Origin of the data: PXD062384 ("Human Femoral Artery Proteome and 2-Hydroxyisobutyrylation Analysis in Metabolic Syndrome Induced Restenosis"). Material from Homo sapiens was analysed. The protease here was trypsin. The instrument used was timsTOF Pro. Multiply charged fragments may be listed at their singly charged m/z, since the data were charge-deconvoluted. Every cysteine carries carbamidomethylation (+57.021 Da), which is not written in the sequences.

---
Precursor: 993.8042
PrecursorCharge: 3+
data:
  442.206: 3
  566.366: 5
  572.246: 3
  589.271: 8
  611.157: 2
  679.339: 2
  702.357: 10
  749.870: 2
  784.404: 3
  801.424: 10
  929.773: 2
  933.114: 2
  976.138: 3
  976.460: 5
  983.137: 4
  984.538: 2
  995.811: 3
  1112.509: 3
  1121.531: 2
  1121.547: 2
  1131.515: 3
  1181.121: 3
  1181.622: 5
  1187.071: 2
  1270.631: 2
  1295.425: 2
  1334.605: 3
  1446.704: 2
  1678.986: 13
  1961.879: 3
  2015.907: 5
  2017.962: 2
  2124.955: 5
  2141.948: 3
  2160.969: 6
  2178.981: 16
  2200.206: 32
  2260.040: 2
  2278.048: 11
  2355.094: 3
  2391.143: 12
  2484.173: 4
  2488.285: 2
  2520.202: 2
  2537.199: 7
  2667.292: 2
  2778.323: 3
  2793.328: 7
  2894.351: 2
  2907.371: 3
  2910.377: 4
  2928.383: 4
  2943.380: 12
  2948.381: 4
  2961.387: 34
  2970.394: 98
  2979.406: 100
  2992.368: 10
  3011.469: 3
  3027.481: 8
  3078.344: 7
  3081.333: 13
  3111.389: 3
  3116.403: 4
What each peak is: no ion series assigned
Best hit: none found